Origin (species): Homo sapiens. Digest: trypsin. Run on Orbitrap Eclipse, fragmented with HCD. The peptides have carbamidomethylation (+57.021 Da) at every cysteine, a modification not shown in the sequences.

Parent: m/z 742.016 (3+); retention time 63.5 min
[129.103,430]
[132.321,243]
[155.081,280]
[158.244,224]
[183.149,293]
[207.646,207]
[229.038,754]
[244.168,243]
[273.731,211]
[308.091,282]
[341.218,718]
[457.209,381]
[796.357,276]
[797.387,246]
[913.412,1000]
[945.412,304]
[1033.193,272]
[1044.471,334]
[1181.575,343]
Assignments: y2 +PK (244.168) | y3 +P (341.218) | y8 (913.412) | y8^2 (457.209) | b8 (945.412) | b9 +V (1044.471) | y1-18 (129.103) | internal-GP (155.081)
Candidate sequences:
- KSQDQWDGVGPLPDCAEPPK, 0.90
Mods: only the fixed ones
Matched intensity: 52%
Backbone bonds with an ion: 5 of 19
Observed mass: 2223.026 Da
Residues the ladder does not order: K1-G8, G10-L12, P13-E17, P19-K20